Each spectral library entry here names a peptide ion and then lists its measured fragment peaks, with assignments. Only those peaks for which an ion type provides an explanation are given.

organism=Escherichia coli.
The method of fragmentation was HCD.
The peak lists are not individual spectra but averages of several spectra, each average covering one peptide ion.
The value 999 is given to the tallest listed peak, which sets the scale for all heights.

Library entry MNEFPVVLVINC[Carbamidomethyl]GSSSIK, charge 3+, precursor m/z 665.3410
1) 104.053 : 174 "imm. M"
2) 120.081 : 208 "imm. F"
3) 129.103 : 479 "y1-H2O"
4) 130.087 : 136 "y1-NH3"
5) 147.113 : 301 "y1"
6) 169.134 : 164 "PV-CO internal"
7) 183.113 : 118 "SI-H2O internal"
8) 197.129 : 237 "PV internal"
9) 200.140 : 459 "IN-CO internal"
10) 201.124 : 99 "SI internal"
11) 216.098 : 87 "NE-CO internal"
12) 228.135 : 301 "IN internal"
13) 229.065 : 67 "b2-NH3"
14) 244.093 : 159 "NE internal"
15) 246.091 : 231 "b2"
16) 260.197 : 70 "y2"
17) 275.081 : 93 "NC[Carbamidomethyl] internal"
18) 296.197 : 289 "PVV internal"
19) 344.197 : 60 "FPV internal"
20) 347.229 : 104 "y3"
21) 375.134 : 278 "b3"
22) 391.161 : 135 "NEF internal"
23) 409.281 : 176 "PVVL internal"
24) 434.261 : 137 "y4"
25) 505.175 : 66 "b4-NH3"
26) 508.350 : 85 "PVVLV internal"
27) 521.294 : 99 "y5"
28) 522.202 : 221 "b4"
29) 578.314 : 350 "y6"
30) 619.255 : 88 "b5"
31) 701.297 : 71 "b6-NH3"
32) 718.323 : 288 "b6"
33) 738.345 : 415 "y7"
34) 789.400 : 77 "a7"
35) 800.366 : 134 "b7-NH3"
36) 817.393 : 487 "b7"
37) 835.362 : 169 "y8-NH3"
38) 852.388 : 999 "y8"
39) 913.450 : 127 "b8-NH3"
40) 930.475 : 191 "b8"
41) 948.448 : 102 "y9-NH3"
42) 965.473 : 790 "y9"
43) 1064.541 : 329 "y10"
44) 1177.624 : 156 "y11"
Probability: 99%

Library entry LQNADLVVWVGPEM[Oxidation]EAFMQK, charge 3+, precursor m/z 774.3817
1) 214.155 : 194 "a2"
2) 242.150 : 644 "b2"
3) 258.145 : 166 "y2-NH3"
4) 275.171 : 110 "y2"
5) 284.123 : 169 "GPE internal"
6) 406.211 : 195 "y3"
7) 414.198 : 143 "NADL internal"
8) 553.279 : 217 "y4"
9) 624.314 : 139 "y5"
10) 655.340 : 142 "b6"
11) 737.384 : 135 "b7-NH3"
12) 754.409 : 428 "b7"
13) 836.453 : 140 "b8-NH3"
14) 853.477 : 999 "b8"
15) 900.392 : 152 "y7"
16) 1039.550 : 90 "b9"
17) 1062.488 : 145 "y9-CH4SO"
18) 1119.514 : 492 "y10-CH4SO"
19) 1126.488 : 297 "y9"
20) 1183.512 : 824 "y10"
Probability: 99%

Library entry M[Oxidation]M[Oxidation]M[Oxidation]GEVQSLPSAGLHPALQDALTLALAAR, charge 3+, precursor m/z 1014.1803
1) 101.071 : 49 "imm. Q"
2) 110.071 : 316 "imm. H"
3) 169.097 : 67 "PA internal"
4) 175.119 : 171 "y1"
5) 205.063 : 80 "M[Oxidation]G internal"
6) 228.135 : 61 "VQ internal"
7) 231.080 : 133 "b2-CH4SO"
8) 235.119 : 72 "HP internal"
9) 295.078 : 259 "b2"
10) 297.156 : 41 "VQS-H2O internal"
11) 313.151 : 108 "PSAG internal"
12) 315.166 : 46 "VQS internal"
13) 317.193 : 46 "y3"
14) 334.108 : 84 "M[Oxidation]GE internal"
15) 378.116 : 131 "b3-CH4SO"
16) 410.241 : 43 "PALQ internal"
17) 433.175 : 59 "M[Oxidation]GEV internal"
18) 442.114 : 61 "b3"
19) 499.135 : 41 "b4"
20) 501.315 : 55 "y5"
21) 564.180 : 106 "b5-CH4SO"
22) 600.183 : 37 "a5"
23) 628.179 : 123 "b5"
24) 663.248 : 52 "b6-CH4SO"
25) 712.418 : 53 "y14^2"
26) 715.448 : 70 "y7"
27) 771.942 : 100 "y15-H2O^2"
28) 780.947 : 88 "y15^2"
29) 828.533 : 44 "y8"
30) 899.570 : 220 "y9"
31) 993.562 : 247 "y20^2"
32) 1050.107 : 52 "y21^2"
33) 1093.621 : 59 "y22^2"
34) 1142.660 : 129 "y11"
35) 1149.146 : 82 "y23-NH3^2"
36) 1255.740 : 102 "y12"
37) 1326.786 : 104 "y13"
38) 1423.828 : 999 "y14"
39) 1560.889 : 126 "y15"
40) 1731.003 : 54 "y17"
41) 1986.127 : 82 "y20"
Probability: 99%

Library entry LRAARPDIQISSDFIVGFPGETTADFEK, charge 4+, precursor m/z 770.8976
1) 229.119 : 53 "DI internal"
2) 284.125 : 126 "PGE internal"
3) 385.172 : 57 "PGET internal"
4) 390.729 : 62 "b7^2"
5) 423.226 : 100 "y3"
6) 538.251 : 75 "y4"
7) 547.755 : 408 "y10^2"
8) 567.844 : 50 "b10^2"
9) 609.287 : 60 "y5"
10) 710.337 : 83 "y6"
11) 712.389 : 999 "b13^2"
12) 777.409 : 61 "b14-NH3^2"
13) 780.451 : 55 "b7"
14) 785.924 : 959 "b14^2"
15) 811.388 : 105 "y7"
16) 842.467 : 748 "b15^2"
17) 892.002 : 120 "b16^2"
18) 920.514 : 639 "b17^2"
19) 940.424 : 97 "y8"
20) 994.045 : 239 "b18^2"
21) 997.449 : 210 "y9"
22) 1076.490 : 64 "y10-H2O"
23) 1094.503 : 755 "y10"
24) 1298.592 : 135 "y12"
Probability: 99%

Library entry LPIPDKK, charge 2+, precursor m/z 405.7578
1) 129.102 : 465 "y1-H2O"
2) 130.087 : 119 "y1-NH3"
3) 147.113 : 184 "y1"
4) 183.149 : 900 "a2"
5) 213.087 : 98 "PD internal"
6) 244.128 : 71 "DK internal"
7) 257.197 : 92 "y2-H2O"
8) 258.180 : 27 "y2-NH3"
9) 275.208 : 478 "y2"
10) 324.228 : 29 "b3"
11) 326.173 : 21 "IPD internal"
12) 341.182 : 289 "PDK internal"
13) 349.216 : 85 "y6^2"
14) 390.236 : 54 "y3"
15) 423.223 : 36 "PIPD internal"
16) 454.267 : 37 "IPDK internal"
17) 469.279 : 106 "y4-H2O"
18) 470.274 : 33 "y4-H2O+i"
19) 487.288 : 999 "y4"
20) 697.425 : 151 "y6"
Probability: 99%